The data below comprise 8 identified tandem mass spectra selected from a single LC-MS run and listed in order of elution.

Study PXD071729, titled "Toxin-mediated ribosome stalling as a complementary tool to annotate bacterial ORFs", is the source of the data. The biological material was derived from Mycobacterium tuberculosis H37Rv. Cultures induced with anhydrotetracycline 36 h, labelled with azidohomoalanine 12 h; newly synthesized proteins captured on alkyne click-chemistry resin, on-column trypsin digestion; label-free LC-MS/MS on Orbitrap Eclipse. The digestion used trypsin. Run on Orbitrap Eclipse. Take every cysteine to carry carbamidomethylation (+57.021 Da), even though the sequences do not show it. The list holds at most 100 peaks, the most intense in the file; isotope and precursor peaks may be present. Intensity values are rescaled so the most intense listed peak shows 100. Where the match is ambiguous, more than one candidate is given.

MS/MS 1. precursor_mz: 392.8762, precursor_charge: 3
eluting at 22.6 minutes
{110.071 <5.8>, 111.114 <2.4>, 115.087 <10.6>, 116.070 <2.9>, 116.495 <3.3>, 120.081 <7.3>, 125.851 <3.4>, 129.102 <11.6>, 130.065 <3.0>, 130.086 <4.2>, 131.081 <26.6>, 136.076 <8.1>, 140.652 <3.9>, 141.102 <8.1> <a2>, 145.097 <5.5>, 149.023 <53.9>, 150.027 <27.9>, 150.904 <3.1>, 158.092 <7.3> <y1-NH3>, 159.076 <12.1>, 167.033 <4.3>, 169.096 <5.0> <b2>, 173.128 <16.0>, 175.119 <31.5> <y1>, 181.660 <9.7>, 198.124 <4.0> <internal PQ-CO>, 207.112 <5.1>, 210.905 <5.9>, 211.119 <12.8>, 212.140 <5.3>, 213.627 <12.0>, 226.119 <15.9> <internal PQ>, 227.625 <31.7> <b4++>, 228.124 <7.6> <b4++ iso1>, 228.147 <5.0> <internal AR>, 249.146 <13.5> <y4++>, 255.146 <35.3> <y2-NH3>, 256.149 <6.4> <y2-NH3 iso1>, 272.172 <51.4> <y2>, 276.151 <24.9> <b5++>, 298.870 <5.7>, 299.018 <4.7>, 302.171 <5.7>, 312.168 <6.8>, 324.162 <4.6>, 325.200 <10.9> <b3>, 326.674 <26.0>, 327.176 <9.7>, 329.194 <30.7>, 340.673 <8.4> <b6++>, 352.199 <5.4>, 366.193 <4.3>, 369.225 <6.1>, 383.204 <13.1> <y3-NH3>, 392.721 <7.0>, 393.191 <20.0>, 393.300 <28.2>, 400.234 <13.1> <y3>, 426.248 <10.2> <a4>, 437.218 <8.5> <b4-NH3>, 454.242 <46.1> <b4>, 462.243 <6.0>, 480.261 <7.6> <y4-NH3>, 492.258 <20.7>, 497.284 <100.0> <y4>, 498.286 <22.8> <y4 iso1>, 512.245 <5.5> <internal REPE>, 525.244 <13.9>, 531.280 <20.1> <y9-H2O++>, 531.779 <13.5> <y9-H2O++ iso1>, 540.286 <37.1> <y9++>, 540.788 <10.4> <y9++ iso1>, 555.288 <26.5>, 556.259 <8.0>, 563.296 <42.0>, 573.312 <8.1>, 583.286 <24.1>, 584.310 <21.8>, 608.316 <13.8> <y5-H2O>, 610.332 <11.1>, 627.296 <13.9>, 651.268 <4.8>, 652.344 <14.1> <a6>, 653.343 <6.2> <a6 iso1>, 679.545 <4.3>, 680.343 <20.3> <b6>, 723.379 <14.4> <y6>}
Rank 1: PAREPEPQPR 99%
Precursor error: +1.7 ppm
Protein's organism: Mycobacterium tuberculosis

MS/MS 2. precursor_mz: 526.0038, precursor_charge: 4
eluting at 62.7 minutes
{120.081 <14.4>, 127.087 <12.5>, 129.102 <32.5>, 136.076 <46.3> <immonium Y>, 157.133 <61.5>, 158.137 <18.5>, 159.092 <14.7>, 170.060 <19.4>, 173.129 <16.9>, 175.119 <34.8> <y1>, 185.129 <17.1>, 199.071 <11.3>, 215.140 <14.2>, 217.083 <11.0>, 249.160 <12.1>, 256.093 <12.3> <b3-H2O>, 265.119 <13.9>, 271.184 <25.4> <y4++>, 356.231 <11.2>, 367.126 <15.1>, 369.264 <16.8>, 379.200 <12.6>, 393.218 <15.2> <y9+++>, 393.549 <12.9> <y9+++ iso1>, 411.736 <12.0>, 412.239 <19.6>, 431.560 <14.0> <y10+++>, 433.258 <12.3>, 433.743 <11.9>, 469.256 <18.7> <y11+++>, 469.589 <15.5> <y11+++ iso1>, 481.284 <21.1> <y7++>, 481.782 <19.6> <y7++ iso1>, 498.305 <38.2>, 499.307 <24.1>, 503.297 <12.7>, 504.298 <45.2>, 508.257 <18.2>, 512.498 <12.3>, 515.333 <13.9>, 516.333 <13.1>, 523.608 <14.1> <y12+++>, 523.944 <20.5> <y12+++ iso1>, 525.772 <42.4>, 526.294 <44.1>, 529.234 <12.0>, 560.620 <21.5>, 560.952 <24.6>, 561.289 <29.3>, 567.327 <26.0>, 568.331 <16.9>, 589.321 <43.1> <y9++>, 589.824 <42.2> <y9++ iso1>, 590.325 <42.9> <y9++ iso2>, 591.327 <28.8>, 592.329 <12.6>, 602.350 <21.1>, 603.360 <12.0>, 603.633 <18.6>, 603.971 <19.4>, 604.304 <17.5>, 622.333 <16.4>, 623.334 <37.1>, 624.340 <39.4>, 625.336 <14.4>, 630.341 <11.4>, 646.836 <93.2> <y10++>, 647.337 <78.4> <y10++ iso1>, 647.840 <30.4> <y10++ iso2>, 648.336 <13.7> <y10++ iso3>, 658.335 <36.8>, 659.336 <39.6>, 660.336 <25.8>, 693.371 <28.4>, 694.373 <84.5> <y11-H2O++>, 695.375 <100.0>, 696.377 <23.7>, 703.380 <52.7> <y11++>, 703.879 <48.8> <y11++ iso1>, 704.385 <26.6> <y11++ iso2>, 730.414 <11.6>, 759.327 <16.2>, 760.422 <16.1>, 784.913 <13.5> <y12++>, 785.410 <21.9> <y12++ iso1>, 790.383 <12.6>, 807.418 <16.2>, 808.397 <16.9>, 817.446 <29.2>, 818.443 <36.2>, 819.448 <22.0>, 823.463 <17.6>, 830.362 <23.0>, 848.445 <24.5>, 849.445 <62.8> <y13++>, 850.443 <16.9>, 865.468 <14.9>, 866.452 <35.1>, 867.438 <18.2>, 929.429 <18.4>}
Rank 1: EGSEEYLDSEKYELRPR picked at isotope +1 99%
Protein's organism: Mycobacterium tuberculosis

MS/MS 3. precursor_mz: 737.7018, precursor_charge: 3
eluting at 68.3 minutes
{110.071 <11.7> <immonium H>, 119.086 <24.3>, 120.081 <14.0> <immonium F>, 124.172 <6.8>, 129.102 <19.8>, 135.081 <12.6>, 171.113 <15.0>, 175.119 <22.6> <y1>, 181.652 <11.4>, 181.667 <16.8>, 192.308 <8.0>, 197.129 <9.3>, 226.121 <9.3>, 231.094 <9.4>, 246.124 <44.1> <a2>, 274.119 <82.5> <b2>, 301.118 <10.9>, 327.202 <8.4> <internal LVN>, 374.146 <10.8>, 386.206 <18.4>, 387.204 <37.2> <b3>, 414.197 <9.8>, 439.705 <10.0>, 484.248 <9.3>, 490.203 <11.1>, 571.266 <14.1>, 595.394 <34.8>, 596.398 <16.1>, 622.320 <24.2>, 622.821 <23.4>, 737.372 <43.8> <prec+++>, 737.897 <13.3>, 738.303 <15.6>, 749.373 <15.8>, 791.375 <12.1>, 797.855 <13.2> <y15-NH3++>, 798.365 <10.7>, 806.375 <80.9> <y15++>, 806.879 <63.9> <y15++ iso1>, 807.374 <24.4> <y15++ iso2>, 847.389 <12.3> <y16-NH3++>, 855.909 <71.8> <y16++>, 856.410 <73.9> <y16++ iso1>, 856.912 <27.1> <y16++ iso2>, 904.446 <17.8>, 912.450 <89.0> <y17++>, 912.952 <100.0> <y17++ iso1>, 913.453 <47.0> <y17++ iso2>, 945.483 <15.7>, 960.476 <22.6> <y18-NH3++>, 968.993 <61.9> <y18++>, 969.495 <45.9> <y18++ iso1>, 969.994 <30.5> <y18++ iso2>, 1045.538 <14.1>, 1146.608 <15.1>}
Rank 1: SWLLVNGAHGDRFESAAHSR picked at isotope +1 90%
Protein's organism: Mycobacterium tuberculosis

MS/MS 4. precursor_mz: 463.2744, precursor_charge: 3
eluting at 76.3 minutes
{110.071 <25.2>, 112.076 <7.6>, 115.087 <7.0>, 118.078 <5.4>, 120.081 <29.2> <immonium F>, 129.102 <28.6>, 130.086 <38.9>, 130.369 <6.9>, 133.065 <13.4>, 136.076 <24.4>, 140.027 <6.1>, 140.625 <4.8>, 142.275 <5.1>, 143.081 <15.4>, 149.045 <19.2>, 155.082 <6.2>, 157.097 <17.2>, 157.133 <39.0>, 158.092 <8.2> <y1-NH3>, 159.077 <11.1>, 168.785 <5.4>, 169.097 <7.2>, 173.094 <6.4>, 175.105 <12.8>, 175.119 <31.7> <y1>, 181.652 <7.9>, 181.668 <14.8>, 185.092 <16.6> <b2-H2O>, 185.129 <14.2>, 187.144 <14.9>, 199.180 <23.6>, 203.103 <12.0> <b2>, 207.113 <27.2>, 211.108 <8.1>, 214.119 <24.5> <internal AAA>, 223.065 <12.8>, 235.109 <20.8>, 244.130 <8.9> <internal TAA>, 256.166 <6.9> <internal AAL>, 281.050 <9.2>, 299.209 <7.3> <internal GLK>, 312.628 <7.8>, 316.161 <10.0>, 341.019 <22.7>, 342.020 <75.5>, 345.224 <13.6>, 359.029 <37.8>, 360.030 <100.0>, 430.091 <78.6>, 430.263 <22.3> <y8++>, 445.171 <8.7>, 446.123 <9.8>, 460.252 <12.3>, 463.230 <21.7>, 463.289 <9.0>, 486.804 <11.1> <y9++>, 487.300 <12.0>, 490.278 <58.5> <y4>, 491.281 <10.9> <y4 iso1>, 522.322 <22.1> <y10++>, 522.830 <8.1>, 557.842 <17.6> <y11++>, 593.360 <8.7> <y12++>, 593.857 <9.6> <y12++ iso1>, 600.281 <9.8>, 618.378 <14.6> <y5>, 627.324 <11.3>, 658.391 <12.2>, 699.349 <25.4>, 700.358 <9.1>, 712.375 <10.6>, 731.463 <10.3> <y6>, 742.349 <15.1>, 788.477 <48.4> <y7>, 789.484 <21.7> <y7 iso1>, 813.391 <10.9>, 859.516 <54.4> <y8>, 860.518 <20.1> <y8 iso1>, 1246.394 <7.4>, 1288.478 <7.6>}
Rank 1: TTAAALAGLKPAFR 99%
Precursor error: +2.2 ppm
Protein's organism: Mycobacterium tuberculosis

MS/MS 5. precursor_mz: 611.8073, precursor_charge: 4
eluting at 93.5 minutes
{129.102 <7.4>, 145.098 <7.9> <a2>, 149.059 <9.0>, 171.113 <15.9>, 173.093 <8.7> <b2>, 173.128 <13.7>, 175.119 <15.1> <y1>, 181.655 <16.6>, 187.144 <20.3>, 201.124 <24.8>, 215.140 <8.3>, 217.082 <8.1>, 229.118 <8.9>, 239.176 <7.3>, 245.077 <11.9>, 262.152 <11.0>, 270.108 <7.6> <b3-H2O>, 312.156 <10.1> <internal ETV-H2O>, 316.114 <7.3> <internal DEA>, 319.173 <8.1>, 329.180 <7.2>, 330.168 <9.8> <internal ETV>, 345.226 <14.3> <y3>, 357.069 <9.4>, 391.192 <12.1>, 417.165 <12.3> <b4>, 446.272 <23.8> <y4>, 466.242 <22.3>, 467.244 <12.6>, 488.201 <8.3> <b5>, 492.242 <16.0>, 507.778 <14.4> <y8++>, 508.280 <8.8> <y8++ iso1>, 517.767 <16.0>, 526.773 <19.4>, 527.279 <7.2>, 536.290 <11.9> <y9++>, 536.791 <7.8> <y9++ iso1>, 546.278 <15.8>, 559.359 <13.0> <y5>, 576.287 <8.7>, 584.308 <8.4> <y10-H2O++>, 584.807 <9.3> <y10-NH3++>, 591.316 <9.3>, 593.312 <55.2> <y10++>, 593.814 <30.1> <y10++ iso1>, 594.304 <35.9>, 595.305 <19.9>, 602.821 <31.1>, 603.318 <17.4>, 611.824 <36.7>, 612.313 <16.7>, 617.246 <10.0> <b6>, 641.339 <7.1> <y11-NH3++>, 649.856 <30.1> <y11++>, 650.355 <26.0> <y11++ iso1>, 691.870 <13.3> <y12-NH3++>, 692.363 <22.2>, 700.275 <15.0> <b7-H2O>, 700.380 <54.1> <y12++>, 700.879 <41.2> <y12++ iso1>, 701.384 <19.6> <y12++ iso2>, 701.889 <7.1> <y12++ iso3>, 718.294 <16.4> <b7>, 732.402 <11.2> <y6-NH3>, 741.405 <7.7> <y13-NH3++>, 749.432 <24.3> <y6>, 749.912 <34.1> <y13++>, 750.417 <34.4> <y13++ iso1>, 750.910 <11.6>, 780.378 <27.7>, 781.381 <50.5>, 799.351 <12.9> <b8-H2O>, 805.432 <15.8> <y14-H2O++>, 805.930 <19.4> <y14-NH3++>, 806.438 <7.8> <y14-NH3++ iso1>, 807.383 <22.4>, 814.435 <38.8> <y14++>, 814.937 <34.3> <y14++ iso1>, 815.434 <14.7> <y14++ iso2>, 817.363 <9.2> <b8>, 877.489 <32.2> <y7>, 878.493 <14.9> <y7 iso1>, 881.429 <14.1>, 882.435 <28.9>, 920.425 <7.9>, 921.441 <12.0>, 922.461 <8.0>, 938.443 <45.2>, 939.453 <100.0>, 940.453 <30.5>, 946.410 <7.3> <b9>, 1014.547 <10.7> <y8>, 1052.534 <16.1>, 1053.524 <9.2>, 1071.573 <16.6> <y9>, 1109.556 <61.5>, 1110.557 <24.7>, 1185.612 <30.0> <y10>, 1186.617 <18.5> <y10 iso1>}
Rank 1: ATDEAETVEVTINGHQW(+3.99)LTGLR 90%
Precursor error: +0.9 ppm
Protein's organism: Mycobacterium tuberculosis

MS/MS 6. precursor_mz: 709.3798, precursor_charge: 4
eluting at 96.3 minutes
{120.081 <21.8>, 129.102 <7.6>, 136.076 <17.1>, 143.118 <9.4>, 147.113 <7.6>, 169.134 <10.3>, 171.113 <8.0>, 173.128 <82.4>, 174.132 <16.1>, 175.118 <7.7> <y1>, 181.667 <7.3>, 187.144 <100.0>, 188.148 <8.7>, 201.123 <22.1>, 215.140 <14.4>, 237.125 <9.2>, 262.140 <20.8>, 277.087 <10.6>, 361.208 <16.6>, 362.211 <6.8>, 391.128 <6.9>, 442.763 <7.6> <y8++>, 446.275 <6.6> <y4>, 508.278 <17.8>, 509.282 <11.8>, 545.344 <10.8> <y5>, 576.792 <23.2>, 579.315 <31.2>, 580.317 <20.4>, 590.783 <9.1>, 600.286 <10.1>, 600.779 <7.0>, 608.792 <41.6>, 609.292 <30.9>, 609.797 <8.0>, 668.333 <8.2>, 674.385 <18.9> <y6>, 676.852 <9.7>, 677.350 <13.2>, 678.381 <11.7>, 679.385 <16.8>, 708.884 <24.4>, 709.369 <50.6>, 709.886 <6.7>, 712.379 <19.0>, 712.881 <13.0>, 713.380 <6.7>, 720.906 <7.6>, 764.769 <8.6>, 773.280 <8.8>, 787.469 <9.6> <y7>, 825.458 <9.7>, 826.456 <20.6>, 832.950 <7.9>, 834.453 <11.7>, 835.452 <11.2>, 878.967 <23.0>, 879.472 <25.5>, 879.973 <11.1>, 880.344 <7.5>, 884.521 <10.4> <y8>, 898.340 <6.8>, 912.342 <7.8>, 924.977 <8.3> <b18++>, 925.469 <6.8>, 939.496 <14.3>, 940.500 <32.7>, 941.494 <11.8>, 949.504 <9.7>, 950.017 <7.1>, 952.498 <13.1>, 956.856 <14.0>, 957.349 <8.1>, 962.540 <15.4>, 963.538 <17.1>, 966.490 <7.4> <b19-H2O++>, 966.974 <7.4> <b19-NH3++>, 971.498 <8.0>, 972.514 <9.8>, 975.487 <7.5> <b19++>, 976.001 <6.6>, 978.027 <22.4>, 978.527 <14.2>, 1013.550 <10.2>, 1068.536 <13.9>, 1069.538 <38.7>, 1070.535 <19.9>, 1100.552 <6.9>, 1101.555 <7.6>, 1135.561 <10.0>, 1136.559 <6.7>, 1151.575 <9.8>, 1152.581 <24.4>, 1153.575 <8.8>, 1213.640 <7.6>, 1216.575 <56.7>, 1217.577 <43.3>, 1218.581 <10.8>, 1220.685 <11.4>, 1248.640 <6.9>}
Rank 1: KTTAEILALAASHPDDVDTPLEVTAVR picked at isotope +1 90%
Protein's organism: Mycobacterium tuberculosis

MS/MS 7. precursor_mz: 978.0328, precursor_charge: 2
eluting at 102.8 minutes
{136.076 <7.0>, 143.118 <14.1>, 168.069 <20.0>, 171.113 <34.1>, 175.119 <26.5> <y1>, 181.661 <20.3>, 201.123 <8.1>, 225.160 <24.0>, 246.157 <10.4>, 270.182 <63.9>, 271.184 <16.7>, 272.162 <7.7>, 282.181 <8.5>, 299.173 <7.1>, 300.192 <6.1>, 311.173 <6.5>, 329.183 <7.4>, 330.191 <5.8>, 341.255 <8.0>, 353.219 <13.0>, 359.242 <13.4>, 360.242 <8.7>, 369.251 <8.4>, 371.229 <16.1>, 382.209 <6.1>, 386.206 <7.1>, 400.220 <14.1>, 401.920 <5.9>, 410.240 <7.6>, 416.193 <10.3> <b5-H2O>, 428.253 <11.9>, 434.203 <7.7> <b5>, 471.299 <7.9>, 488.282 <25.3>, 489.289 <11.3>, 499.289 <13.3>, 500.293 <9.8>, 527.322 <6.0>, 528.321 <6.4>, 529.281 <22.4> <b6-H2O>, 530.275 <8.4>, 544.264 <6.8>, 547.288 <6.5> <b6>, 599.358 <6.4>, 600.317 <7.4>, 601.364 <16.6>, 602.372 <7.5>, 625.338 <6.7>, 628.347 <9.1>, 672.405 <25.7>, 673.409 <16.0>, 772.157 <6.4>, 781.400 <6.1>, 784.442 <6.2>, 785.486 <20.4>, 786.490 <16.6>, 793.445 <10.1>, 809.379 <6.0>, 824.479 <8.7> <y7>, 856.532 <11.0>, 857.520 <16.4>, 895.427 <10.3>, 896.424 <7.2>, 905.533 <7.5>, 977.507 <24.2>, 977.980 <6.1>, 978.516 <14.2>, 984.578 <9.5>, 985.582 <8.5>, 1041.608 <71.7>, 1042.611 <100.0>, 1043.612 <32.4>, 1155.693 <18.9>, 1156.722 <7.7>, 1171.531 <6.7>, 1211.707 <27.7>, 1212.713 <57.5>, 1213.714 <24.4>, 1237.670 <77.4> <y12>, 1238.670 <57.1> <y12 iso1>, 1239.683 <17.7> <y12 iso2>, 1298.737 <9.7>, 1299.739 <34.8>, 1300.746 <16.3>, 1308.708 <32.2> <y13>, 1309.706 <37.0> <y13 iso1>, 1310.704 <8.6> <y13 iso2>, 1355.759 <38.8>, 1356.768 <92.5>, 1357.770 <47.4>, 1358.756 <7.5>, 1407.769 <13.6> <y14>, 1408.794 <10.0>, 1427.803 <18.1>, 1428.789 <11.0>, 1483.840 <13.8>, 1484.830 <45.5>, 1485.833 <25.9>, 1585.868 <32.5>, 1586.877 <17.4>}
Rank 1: TFGGALVAPSAGTPVGPWLR picked at isotope +1 90%
Protein's organism: Mycobacterium tuberculosis

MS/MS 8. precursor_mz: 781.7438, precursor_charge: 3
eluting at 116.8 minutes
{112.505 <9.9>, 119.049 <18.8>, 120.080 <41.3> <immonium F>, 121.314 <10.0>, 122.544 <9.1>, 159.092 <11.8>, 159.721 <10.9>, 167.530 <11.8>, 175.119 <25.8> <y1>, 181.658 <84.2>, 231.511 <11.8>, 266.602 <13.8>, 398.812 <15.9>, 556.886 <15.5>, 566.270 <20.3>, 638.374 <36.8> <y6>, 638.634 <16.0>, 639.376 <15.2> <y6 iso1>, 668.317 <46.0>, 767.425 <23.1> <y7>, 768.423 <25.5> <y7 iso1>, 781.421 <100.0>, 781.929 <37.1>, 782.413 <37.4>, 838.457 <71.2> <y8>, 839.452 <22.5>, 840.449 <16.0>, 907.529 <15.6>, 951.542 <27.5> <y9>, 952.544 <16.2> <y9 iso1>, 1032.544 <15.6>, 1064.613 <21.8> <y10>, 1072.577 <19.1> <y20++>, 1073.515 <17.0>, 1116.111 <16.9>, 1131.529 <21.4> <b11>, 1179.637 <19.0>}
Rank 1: TPGSDFELVQGFLLAEGVVAHR picked at isotope +1 90%
Protein's organism: Mycobacterium tuberculosis